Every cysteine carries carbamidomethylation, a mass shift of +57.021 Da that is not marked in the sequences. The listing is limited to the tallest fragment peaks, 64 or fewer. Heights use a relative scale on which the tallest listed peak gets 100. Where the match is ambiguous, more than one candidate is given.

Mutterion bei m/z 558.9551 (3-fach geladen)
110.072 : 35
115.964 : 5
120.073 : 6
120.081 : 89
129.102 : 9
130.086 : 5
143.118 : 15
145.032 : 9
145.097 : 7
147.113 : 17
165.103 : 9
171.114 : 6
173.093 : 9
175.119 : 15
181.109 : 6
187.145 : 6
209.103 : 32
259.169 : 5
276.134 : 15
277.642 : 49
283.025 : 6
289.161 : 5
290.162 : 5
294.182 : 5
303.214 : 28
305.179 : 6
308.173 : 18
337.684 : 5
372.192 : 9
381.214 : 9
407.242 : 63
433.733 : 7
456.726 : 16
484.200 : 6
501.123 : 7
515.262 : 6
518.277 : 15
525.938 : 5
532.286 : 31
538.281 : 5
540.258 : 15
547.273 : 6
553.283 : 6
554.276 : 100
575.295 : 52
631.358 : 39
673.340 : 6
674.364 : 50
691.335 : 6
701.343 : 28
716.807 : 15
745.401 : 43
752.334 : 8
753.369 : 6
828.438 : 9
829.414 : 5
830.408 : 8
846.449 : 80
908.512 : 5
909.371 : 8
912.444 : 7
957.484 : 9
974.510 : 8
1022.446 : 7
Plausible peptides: {"HAVVM(ox)FQTAVGHSFK": "secure, 99%"}
Calculated monoisotopic mass: 1673.8348 Da | Precursor mass error: +5.2 ppm | Intensity explained: 73% | Protein's organism: Homo sapiens | Stretches of unproven order: H1-A2
Fragment annotation:
H immonium: 110.072
F immonium: 120.081
y(1)-H2O: 129.102
y(1)-NH3: 130.086
internal AV-CO: 143.118
internal TA-CO: 145.097
y(1): 147.113
internal AV: 171.114
internal TA: 173.093
a(2): 181.109
b(2): 209.103
internal FQ: 276.134
b(5)++: 277.642
b(3)-H2O: 290.162
y(2): 294.182
b(3): 308.173
y(6)++: 337.684
y(3): 381.214
b(4): 407.242
b(8)-H2O++: 456.726
y(4): 518.277
precursor-NH3+++: 553.283
b(5): 554.276
y(5): 575.295
y(6): 674.364
b(13)++: 691.335
b(6): 701.343
y(7): 745.401
y(8)-H2O: 828.438
y(8): 846.449
b(8)-H2O: 912.444
y(9)-NH3: 957.484
y(9): 974.510

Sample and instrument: Organism(s): Homo sapiens. enzyme=trypsin. Fragmented by HCD.